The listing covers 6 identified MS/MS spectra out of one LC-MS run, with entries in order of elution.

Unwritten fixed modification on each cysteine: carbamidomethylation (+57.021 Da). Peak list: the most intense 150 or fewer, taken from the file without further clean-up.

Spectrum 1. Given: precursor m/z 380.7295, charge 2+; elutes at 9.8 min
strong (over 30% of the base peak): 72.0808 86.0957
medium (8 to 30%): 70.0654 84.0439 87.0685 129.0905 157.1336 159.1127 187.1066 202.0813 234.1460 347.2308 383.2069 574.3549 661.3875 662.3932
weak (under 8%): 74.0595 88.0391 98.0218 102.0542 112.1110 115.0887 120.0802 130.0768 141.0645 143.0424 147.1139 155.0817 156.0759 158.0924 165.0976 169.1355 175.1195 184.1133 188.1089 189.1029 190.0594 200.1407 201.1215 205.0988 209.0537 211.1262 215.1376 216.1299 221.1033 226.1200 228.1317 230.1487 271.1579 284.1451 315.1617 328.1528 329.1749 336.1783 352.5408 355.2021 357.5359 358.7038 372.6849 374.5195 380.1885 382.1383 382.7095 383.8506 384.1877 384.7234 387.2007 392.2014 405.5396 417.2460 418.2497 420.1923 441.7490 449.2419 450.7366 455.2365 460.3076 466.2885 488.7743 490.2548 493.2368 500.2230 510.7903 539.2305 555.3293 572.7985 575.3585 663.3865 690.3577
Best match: VSNLLSK (firm)
Modified residues: none
Calculated monoisotopic mass: 759.4491 Da
Error: -6.0 ppm
Matched intensity: 48%
From protein: Glycine--tRNA ligase beta subunit (glyS, A0ABR6V774)
Organism: Pseudomonas taiwanensis
What each peak is: {"72.0808": "imm V", "86.0957": "imm L/I", "147.1139": "y1", "159.1127": "a2", "187.1066": "b2", "201.1215": "int(LS)", "202.0813": "int(SN)", "216.1299": "y2-H2O", "234.1460": "y2", "347.2308": "y3", "460.3076": "y4", "574.3549": "y5", "575.3585": "y5+i", "661.3875": "y6", "662.3932": "y6+i"}

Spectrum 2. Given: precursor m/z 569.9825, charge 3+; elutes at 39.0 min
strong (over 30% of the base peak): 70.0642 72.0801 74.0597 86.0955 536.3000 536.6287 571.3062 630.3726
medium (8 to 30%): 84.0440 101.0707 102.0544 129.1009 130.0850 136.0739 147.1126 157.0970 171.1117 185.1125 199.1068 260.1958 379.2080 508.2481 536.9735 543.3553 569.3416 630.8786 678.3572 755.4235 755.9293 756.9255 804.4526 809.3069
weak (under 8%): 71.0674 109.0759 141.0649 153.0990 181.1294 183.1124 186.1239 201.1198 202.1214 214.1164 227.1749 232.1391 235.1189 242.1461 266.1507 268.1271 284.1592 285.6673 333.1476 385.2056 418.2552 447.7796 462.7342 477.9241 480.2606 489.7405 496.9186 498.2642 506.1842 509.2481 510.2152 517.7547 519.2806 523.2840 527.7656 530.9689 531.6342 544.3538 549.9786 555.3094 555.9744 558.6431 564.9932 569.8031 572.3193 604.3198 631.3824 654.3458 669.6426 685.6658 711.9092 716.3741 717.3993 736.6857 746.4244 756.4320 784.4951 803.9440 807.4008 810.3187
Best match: TPSYPHLQQIPSVIK (firm)
Modified residues: none
Calculated monoisotopic mass: 1706.9356 Da
Error: -5.8 ppm
Matched intensity: 61%
From protein: NADH-quinone oxidoreductase subunit C/D (nuoC, A0ABR6V1Q7)
Organism: Pseudomonas taiwanensis
What each peak is: {"70.0642": "imm P", "71.0674": "imm P+i", "72.0801": "imm V", "74.0597": "y1(2+)", "84.0440": "imm Q-NH3", "86.0955": "imm L/I", "101.0707": "imm Q", "129.1009": "y1-H2O", "130.0850": "y1-NH3", "136.0739": "imm Y", "147.1126": "y1", "171.1117": "a2", "199.1068": "b2", "235.1189": "int(PH)", "260.1958": "y2", "266.1507": "int(PSV-H2O)", "268.1271": "b3-H2O", "284.1592": "int(PSV)", "379.2080": "int(HLQ)", "447.7796": "y8-H2O(2+)", "462.7342": "b8(2+)", "517.7547": "b9-H2O(2+)", "536.3000": "y14(3+)", "543.3553": "y5", "544.3538": "y5+i", "604.3198": "int(PHLQQ)", "630.3726": "y11(2+)", "630.8786": "y11(2+)+i", "631.3824": "y11(2+)+2i", "711.9092": "y12(2+)", "716.3741": "b13-NH3(2+)", "717.3993": "int(PHLQQI)", "746.4244": "y13-H2O(2+)", "755.4235": "y13(2+)", "755.9293": "y13(2+)+i", "756.4320": "y13(2+)+2i", "784.4951": "y7", "803.9440": "y14(2+)", "804.4526": "y14(2+)+i"}

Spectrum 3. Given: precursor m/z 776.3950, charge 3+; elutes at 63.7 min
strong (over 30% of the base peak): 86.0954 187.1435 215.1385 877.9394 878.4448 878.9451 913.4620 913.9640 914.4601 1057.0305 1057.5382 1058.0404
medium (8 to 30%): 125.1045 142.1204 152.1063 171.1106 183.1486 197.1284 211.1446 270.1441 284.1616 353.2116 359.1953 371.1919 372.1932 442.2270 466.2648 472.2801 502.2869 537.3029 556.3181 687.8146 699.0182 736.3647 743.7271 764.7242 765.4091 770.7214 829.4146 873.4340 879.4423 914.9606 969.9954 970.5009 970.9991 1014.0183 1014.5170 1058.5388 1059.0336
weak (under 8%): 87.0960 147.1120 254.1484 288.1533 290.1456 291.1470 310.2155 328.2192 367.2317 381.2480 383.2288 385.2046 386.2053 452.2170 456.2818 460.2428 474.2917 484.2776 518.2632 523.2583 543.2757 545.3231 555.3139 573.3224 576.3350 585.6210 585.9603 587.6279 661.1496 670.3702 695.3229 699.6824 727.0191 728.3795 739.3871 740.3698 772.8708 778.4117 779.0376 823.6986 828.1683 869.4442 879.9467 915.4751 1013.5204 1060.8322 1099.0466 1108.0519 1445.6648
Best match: LTSSLAPLVAEAEATHGELFDR (firm)
Modified residues: none
Calculated monoisotopic mass: 2326.1805 Da
Error: -7.4 ppm
Matched intensity: 70%
From protein: ATP-dependent RNA helicase DeaD (deaD, A0A7L9G967)
Organism: Pseudomonas taiwanensis
What each peak is: {"86.0954": "imm L/I", "183.1486": "int(PL-CO)", "187.1435": "a2", "197.1284": "b2-H2O", "211.1446": "int(PL)", "215.1385": "b2", "270.1441": "int(SSL-H2O)", "284.1616": "b3-H2O", "288.1533": "int(SSL)", "290.1456": "y2", "359.1953": "int(SSLA)", "371.1919": "b4-H2O", "372.1932": "b4-H2O+i", "381.2480": "int(APLV)", "474.2917": "a5", "484.2776": "b5-H2O", "502.2869": "b5", "523.2583": "y9(2+)", "555.3139": "b6-H2O", "573.3224": "b6", "670.3702": "b7", "687.8146": "y12(2+)", "736.3647": "y6", "770.7214": "p-NH3(3+)", "772.8708": "y14(2+)", "829.4146": "y15(2+)", "873.4340": "y7", "877.9394": "y16(2+)", "878.4448": "y16(2+)+i", "878.9451": "y16(2+)+2i", "879.4423": "y16(2+)+3i", "913.4620": "y17(2+)", "913.9640": "y17(2+)+i", "914.4601": "y17(2+)+2i", "914.9606": "y17(2+)+3i", "969.9954": "y18(2+)", "970.5009": "y18(2+)+i", "970.9991": "y18(2+)+2i", "1013.5204": "y19(2+)", "1057.0305": "y20(2+)", "1057.5382": "y20(2+)+i", "1058.0404": "y20(2+)+2i", "1058.5388": "y20(2+)+3i", "1099.0466": "y21-NH3(2+)", "1445.6648": "y13"}

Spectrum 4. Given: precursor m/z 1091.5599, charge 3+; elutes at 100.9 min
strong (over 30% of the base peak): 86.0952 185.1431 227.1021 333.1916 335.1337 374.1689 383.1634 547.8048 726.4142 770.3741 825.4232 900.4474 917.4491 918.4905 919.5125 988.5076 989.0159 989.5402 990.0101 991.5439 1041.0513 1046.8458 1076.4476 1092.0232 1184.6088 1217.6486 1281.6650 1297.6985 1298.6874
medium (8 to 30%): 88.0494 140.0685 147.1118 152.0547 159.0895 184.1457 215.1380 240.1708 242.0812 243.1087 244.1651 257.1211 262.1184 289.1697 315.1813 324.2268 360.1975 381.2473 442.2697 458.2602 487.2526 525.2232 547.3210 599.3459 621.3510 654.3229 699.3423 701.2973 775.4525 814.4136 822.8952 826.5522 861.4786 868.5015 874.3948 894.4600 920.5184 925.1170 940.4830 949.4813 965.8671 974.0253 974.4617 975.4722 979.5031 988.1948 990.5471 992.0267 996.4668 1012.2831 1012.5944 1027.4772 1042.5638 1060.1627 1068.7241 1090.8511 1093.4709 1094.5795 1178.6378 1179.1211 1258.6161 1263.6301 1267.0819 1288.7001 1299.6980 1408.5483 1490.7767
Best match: ASQNALNAFGPLLPEFLGGSADLAGSNLTLWK (good)
Modified residues: none
Calculated monoisotopic mass: 3271.6877 Da
Error: -9.1 ppm
Matched intensity: 40%
From protein: Transketolase (tkt, A0A7L9GKR2)
Organism: Pseudomonas taiwanensis
What each peak is: {"86.0952": "imm L/I", "147.1118": "y1", "159.0895": "imm W", "315.1813": "y2-H2O", "324.2268": "int(PLL)", "333.1916": "y2", "374.1689": "int(PEF)", "381.2473": "int(GPLL)", "383.1634": "b4-H2O", "487.2526": "int(LPEF)", "547.3210": "y4", "699.3423": "b7", "770.3741": "b8", "861.4786": "y7", "917.4491": "b9", "918.4905": "y8", "974.4617": "b10", "975.4722": "b10+i", "979.5031": "y19-H2O(2+)", "988.5076": "y19(2+)", "989.0159": "y19(2+)+i", "989.5402": "y9", "990.5471": "y9+i", "991.5439": "y9+2i", "1178.6378": "y23(2+)", "1184.6088": "b12", "1217.6486": "y11", "1288.7001": "y12", "1297.6985": "b13"}

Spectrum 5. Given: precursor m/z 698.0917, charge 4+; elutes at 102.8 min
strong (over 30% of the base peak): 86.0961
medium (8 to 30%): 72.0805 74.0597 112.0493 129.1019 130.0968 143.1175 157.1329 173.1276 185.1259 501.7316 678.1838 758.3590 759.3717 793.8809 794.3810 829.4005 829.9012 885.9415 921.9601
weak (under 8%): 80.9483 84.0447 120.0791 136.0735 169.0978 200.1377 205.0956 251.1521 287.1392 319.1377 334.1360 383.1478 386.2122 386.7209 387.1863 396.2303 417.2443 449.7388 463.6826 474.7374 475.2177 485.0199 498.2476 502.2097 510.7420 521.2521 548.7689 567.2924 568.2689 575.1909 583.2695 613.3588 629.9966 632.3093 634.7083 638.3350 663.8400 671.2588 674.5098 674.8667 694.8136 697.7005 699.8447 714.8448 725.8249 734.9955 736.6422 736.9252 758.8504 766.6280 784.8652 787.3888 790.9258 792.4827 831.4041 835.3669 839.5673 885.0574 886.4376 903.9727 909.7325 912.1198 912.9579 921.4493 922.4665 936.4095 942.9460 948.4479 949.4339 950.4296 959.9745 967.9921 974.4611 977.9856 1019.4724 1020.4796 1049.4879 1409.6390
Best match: WDSLGEFLALAASLEHLGNTYDNPR (good)
Modified residues: none
Calculated monoisotopic mass: 2788.3457 Da
Error: -2.9 ppm
Matched intensity: 39%
What each peak is: {"74.0597": "imm T", "84.0447": "imm E-H2O", "86.0961": "imm L/I", "120.0791": "imm F", "136.0735": "imm Y", "334.1360": "int(GEF)", "386.2122": "y3", "387.1863": "int(SLGE)", "714.8448": "y12(2+)", "758.3590": "y13(2+)", "784.8652": "y14-H2O(2+)", "793.8809": "y14(2+)", "794.3810": "y14(2+)+i", "829.4005": "y15(2+)", "829.9012": "y15(2+)+i", "835.3669": "b7", "885.9415": "y16(2+)", "886.4376": "y16(2+)+i", "912.9579": "y17-NH3(2+)", "921.4493": "y17(2+)", "936.4095": "y8", "948.4479": "b8", "977.9856": "y18(2+)", "1019.4724": "b9", "1020.4796": "b9+i", "1049.4879": "y9"}

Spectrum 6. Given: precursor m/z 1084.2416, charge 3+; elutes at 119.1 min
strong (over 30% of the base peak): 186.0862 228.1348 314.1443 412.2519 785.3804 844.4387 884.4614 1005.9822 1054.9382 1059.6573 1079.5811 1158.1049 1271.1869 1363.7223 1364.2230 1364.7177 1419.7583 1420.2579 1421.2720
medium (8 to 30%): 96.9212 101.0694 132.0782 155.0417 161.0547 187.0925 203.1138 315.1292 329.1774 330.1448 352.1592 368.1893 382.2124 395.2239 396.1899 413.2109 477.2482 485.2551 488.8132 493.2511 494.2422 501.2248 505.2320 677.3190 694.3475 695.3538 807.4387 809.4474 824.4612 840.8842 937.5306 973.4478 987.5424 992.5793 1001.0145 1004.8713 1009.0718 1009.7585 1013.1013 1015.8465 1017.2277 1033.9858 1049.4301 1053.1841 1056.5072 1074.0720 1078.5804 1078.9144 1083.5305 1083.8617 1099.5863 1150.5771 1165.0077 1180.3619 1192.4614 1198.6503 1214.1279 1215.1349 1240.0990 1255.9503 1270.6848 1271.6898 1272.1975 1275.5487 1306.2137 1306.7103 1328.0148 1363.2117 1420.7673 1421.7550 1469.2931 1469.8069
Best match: ANQVLNAILDSITGALDKDTVTLVGFGTFEK (good)
Modified residues: none
Calculated monoisotopic mass: 3249.7133 Da
Error: -3.2 ppm
Matched intensity: 38%
What each peak is: {"101.0694": "imm Q", "186.0862": "b2", "203.1138": "y3-H2O(2+)", "314.1443": "b3", "396.1899": "b4-NH3", "412.2519": "int(LNAI)", "413.2109": "b4", "694.3475": "b7-NH3", "785.3804": "y7", "807.4387": "b8-NH3", "824.4612": "b8", "884.4614": "y8", "937.5306": "b9", "1078.5804": "p-NH3(3+)", "1078.9144": "p-NH3(3+)+i", "1214.1279": "y23(2+)", "1270.6848": "y24(2+)", "1306.2137": "y25(2+)", "1306.7103": "y25(2+)+i", "1363.2117": "y26(2+)", "1363.7223": "y26(2+)+i", "1364.2230": "b27(2+)", "1364.7177": "b27(2+)+i", "1419.7583": "y27(2+)", "1420.2579": "y27(2+)+i", "1420.7673": "y27(2+)+2i", "1421.2720": "y27(2+)+3i", "1469.2931": "y28(2+)", "1469.8069": "y28(2+)+i"}

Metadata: The sample was sourced from Pseudomonas taiwanensis. The study tests whether the three respiratory-chain NADH dehydrogenases of the obligate aerobe Pseudomonas taiwanensis are essential, and how knocking out their genes affects physiology and metabolism. Proteomes of wild type and knockout strains were sampled at early, mid and late exponential growth. Experimental condition: strain: VLB120; material: cells. Digestion: trypsin. The measurements were made on 6550 iFunnel Q-TOF LC/MS.